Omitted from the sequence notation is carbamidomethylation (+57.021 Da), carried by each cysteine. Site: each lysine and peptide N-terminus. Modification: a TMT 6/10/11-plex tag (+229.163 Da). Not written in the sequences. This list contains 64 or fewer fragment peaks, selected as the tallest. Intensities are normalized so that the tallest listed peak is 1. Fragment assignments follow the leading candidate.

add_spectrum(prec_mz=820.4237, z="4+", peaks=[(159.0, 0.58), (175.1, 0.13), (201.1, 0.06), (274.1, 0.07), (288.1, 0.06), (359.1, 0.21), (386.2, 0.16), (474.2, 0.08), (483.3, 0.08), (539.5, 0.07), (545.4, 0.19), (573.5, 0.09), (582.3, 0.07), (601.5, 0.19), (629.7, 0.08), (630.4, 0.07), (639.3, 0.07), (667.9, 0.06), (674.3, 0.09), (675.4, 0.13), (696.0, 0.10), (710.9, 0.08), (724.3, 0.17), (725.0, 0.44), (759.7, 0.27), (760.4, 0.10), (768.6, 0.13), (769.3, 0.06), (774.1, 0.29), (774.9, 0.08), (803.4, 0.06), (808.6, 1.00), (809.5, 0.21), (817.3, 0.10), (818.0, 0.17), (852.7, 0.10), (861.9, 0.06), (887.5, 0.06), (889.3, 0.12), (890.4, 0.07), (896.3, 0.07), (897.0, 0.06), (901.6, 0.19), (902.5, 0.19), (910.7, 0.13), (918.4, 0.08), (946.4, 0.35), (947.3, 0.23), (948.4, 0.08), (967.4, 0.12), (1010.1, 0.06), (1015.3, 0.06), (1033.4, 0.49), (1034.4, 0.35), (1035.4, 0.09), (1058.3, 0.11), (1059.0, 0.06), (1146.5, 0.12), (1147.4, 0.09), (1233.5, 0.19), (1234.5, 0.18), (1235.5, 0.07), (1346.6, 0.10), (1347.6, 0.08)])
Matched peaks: y1 at 175.1; y2 at 288.1; y3 at 359.1; y4 at 474.2; y6 at 674.3; y8 at 889.3; y9 at 946.4; y10 at 1033.4; y11 at 1146.5; y12 at 1233.5; y13 at 1346.6; b1 at 386.2; b2 at 483.3; b6 at 948.4; b8++ at 582.3; b11++ at 696.0; b12++ at 724.3; b13++ at 774.1; b14++ at 817.3; b15++ at 910.7; b16++ at 967.4; y10-H2O at 1015.3; b12-H3PO4++ at 675.4; b13-H3PO4++ at 725.0; b14-H3PO4++ at 768.6; b14-H2O++ at 808.6; b15-H3PO4++ at 861.9; b15-H2O++ at 901.6; b16-H3PO4++ at 918.4; b18-H2O++ or y21++ at 1058.3; immonium W at 159.0; y8 iso1 at 890.4; y9 iso1 at 947.3; y10 iso1 at 1034.4; y11 iso1 at 1147.4; y12 iso1 at 1234.5; y13 iso1 at 1347.6
Candidate peptides:
#1 RPS(+79.97)LQGNTLGGGVSWLLSLSGSQEADALR - 50%
#2 RPSLQGNT(+79.97)LGGGVSWLLSLSGSQEADALR - 45%
The peaks do not settle the modification site.
Species: Homo sapiens

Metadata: The biological material was derived from Homo sapiens. Sample details: material: liver biopsy; clinical group: chronic hepatitis C virus infection; treatment: before and after direct-acting antiviral therapy mixed in TMT plex. The peptides were measured on Orbitrap Fusion. Expect fragment mass errors of up to 0.5 m/z.